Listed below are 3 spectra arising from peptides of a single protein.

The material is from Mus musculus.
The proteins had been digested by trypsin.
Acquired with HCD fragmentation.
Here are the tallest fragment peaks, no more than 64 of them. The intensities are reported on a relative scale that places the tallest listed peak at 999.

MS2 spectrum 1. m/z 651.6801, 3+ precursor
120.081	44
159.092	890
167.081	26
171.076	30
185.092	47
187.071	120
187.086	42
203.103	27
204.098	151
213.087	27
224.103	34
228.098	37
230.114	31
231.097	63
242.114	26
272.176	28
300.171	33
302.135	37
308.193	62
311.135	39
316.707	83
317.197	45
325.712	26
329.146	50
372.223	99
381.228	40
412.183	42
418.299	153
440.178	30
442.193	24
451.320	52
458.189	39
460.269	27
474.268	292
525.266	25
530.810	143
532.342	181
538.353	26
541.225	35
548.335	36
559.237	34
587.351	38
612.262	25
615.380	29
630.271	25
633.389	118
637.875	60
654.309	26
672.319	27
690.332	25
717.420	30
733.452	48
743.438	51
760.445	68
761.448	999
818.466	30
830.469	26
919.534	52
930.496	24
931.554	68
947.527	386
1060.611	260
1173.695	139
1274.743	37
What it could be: {"[+304.2071]-INTQWLLTSGTTEAN": "near certain, 99%"}
Annotated peaks:
- 761.448: b4
- 159.092: immonium W
- 947.527: b5
- 1060.611: b6
- 532.342: b2
- 418.299: b1
- 204.098: y2
- 1173.695: b7
- 187.071: y2-NH3
- 633.389: b3
- 231.097: TE internal
- 919.534: a5
- 743.438: b4-H2O
- 733.452: a4
- 185.092: TT-H2O internal
- 1274.743: b8
- 302.135: TEA internal
- 300.171: WL internal
- 230.114: TQ internal
- 615.380: b3-H2O
- 272.176: WL-CO internal
- 213.087: TE-H2O internal
- 203.103: TT internal
- 930.496: b5-NH3

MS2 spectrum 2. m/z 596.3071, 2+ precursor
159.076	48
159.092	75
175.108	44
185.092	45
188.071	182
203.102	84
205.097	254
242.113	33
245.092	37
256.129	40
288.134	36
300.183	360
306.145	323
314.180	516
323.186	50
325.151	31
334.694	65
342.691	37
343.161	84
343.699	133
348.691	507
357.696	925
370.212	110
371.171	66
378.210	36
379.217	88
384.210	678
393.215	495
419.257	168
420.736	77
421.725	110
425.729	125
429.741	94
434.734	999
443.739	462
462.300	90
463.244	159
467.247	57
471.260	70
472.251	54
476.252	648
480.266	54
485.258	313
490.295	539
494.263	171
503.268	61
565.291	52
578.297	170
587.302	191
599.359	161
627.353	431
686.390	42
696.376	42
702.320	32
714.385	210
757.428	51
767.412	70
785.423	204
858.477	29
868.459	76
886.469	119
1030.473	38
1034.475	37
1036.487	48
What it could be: {"[+304.2071]-NAHSATTW": "near certain, 99%"}
Annotated peaks:
- 434.734: b6-H2O 2+
- 357.696: b4 2+
- 384.210: b5-H2O 2+
- 490.295: b2
- 348.691: b4-H2O 2+
- 393.215: b5 2+
- 443.739: b6 2+
- 627.353: b3
- 306.145: y2
- 485.258: b7-H2O 2+
- 205.097: y1
- 714.385: b4
- 785.423: b5
- 587.302: precursor-H2O 2+
- 494.263: b7 2+
- 419.257: b1
- 599.359: a3
- 886.469: b6
- 462.300: a2
- 203.102: TT internal
- 868.459: b6-H2O
- 159.092: immonium W
- 767.412: b5-H2O
- 757.428: a5
- 159.076: SA internal
- 185.092: TT-H2O internal
- 175.108: TT-CO internal
- 686.390: a4
- 696.376: b4-H2O
- 288.134: y2-H2O
- 702.320: y6
- 858.477: a6

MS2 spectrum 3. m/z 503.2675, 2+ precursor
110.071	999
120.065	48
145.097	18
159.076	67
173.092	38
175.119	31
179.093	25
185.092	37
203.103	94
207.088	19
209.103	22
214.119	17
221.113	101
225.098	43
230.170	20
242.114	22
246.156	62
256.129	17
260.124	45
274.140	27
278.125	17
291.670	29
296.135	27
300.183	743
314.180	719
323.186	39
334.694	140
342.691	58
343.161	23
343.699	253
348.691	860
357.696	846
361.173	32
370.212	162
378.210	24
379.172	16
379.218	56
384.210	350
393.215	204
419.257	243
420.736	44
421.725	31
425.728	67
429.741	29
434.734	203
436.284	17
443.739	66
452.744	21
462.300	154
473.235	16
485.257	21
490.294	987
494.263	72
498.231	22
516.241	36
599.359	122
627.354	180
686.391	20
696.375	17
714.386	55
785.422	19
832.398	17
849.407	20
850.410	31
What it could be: {"[+304.2071]-NAHSATT": "near certain, 98%"}
Annotated peaks:
- 110.071: immonium H
- 490.294: b2
- 348.691: b4-H2O 2+
- 357.696: b4 2+
- 384.210: b5-H2O 2+
- 419.257: b1
- 393.215: b5 2+
- 434.734: b6-H2O 2+
- 627.354: b3
- 462.300: a2
- 599.359: a3
- 221.113: y2
- 203.103: y2-H2O
- 494.263: precursor-H2O 2+
- 159.076: SA internal
- 443.739: b6 2+
- 714.386: b4
- 120.065: y1
- 260.124: SAT internal
- 225.098: HS internal
- 173.092: AT internal
- 516.241: y5
- 361.173: y4-H2O
- 296.135: AHS internal
- 274.140: y3-H2O
- 242.114: SAT-H2O internal
- 209.103: AH internal
- 498.231: y5-H2O
- 686.391: a4
- 207.088: HS-H2O internal
- 785.422: b5
- 145.097: AT-CO internal
- 696.375: b4-H2O
- 278.125: AHS-H2O internal

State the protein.
Streptavidin (P22629, Streptomyces avidinii).

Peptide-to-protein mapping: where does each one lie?
NAHSATT (109-115), NAHSATTW (109-116), INTQWLLTSGTTEAN (128-142).

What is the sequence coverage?
13% coverage, from 23 of 183 residues.